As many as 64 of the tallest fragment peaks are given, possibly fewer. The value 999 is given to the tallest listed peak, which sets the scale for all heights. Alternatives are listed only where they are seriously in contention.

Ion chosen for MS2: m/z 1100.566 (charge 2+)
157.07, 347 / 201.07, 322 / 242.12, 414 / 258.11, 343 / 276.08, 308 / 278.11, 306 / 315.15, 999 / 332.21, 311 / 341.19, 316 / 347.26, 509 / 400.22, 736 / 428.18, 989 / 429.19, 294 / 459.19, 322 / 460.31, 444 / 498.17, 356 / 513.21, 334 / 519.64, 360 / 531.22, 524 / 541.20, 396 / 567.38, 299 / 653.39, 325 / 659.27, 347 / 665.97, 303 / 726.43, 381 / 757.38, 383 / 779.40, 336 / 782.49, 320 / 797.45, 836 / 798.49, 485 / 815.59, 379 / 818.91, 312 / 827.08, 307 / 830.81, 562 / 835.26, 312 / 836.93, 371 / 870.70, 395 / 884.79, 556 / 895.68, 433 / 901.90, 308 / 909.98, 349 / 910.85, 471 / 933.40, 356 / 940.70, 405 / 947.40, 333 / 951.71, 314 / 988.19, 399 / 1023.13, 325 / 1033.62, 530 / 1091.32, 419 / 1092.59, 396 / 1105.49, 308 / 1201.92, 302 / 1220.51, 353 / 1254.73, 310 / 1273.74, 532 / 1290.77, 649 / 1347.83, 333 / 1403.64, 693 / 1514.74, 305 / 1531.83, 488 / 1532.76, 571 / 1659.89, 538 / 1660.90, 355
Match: AENLLKQIQEGADMQALAEK
Confidence: 99%
Alternative assignments: none
Modifications: none | Chemical formula: C93H158N26O33S | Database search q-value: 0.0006 | Source protein: peptidylprolyl isomerase (Ccel_3089, B8I055) | Species: Ruminiclostridium cellulolyticum
Labelled peaks:
* 315.15 = b3
* 428.18 = b4
* 797.45 = b7
* 1403.64 = y13
* 1290.77 = y12
* 1532.76 = y14 iso1
* 1659.89 = y15
* 1033.62 = y10
* 531.22 = y5
* 347.26 = y3
* 1531.83 = y14
* 798.49 = b7 iso1
* 460.31 = y4
* 1091.32 = prec-H2O(2+)
* 541.20 = b5
* 1660.90 = y15 iso1
* 659.27 = y6
* 779.40 = b7-H2O
* 201.07 = b2
* 276.08 = y2
* 429.19 = b4 iso1

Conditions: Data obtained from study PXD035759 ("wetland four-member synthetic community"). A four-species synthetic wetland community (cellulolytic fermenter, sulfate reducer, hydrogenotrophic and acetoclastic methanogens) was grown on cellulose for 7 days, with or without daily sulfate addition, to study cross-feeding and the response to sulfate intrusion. Sample details: organism: Ruminiclostridium cellulolyticum + Desulfovibrio vulgaris + Methanospirillum hungatei + Methanosaeta concilii; strain: H10 + Hildenborough + JF-1 + GP6; material: cells (quad-culture cell pellet); medium: modified VM medium with 10 g/L cellulose. Proteolysis was carried out with trypsin. The instrument was LTQ Orbitrap Elite, and the fragmentation method was HCD. Fragment m/z values are accurate only to about 0.5.